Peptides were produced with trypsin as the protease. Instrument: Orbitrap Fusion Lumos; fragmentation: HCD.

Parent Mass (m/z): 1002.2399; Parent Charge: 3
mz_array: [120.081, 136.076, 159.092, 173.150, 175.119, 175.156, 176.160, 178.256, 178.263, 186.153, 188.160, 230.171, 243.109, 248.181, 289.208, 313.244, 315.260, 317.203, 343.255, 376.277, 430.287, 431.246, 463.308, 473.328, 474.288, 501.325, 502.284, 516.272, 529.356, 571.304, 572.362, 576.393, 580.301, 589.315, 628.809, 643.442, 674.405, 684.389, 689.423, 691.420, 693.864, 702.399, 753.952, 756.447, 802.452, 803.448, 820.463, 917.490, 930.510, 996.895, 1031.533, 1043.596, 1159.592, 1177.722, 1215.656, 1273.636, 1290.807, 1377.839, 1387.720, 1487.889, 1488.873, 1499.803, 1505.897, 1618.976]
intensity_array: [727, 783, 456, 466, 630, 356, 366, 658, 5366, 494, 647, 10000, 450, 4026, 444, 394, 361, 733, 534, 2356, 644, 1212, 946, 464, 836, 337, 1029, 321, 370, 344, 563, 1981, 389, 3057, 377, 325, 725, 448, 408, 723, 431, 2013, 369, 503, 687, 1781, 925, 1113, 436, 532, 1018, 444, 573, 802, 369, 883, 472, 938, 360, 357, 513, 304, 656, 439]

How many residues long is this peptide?
21 residues in total.

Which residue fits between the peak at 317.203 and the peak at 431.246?
The match is asparagine (N): gap 114.043, residue mass 114.043.

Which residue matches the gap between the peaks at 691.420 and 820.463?
Spacing 129.043 -> glutamate (E), residue mass 129.043.

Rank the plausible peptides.
[TMT6plex]-SNASLTNNQNLIQSLK[TMT6plex]EDLSK[TMT6plex]
Certainty: 99%
Not ruled out: -

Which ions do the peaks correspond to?
y1+ = 376.277, y2+ = 463.308, y3+ = 576.393, y4+ = 691.420, y5+ = 820.463, y6+ = 1177.722, y7+ = 1290.807, y8+ = 1377.839, y8++ = 689.423, y9+ = 1505.897, y10+ = 1618.976, b1+ = 317.203, b2+ = 431.246, b3+ = 502.284, b4+ = 589.315, b5+ = 702.399, b6+ = 803.448, b7+ = 917.490, b8+ = 1031.533, b9+ = 1159.592, b10+ = 1273.636, b12+ = 1499.803, y5-H2O+ = 802.452, y9-H2O+ = 1487.889, y9-NH3+ = 1488.873, b4-H2O+ = 571.304, b5-H2O+ = 684.389, a1+ = 289.208, a3+ = 474.288, a5+ = 674.405, internal-NQ = 243.109, tag ion = 230.171

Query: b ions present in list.
b1, b2, b3, b4, b5, b6, b7, b8, b9, b10 and b12.

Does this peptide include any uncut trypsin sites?
1 skipped, after K16.